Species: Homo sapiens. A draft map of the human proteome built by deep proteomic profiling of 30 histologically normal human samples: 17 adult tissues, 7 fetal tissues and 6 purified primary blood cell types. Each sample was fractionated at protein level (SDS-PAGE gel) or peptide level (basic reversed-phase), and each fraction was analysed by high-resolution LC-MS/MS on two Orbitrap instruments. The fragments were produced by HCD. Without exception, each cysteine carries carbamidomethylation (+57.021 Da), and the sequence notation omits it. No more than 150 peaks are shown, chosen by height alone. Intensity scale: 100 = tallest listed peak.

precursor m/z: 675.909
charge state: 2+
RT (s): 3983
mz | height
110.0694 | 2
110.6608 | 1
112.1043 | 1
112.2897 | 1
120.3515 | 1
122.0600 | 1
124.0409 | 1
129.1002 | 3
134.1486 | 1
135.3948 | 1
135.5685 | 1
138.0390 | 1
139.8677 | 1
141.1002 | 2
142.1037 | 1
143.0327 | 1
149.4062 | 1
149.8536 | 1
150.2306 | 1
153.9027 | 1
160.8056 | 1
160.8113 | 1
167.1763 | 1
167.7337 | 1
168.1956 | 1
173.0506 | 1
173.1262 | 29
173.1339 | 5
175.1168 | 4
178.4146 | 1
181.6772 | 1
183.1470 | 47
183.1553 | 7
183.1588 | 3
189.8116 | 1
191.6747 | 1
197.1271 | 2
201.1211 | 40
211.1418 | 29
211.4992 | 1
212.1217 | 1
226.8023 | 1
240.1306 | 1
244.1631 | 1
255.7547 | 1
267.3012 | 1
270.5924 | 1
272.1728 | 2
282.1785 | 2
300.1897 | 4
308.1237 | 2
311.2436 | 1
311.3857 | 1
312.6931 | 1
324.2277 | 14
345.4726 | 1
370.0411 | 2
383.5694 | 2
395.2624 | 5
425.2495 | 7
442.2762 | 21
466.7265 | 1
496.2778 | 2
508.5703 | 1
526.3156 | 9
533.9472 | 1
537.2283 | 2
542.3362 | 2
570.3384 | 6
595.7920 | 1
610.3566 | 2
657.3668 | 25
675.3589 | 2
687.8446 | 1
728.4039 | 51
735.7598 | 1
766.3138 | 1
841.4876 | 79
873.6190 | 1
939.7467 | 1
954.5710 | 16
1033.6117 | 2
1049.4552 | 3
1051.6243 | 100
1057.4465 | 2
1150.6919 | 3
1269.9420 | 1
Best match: SLVPILASQPGIR, probability 99%
Chemical formula: C61H107N17O17
Calculated mass: 1349.8031 Da
Intensity explained: 83%
Organism: Homo sapiens
Order not fixed by the main ion series: S1-L2, P10-I12
Explained peaks: a2+ 173.1262, y1+ 175.1168, internal PI-CO 183.1470, internal VP 197.1271, b2+ 201.1211, internal PI 211.1418, b3-H2O+ 282.1785, b3+ 300.1897, internal PIL 324.2277, internal PILA 395.2624, y4-NH3+ 425.2495, y4+ 442.2762, y10++ 526.3156, y5+ 570.3384, internal PILASQ 610.3566, y6+ 657.3668, y7+ 728.4039, y8+ 841.4876, y9+ 954.5710, y10-H2O+ 1033.6117, y10+ 1051.6243, y11+ 1150.6919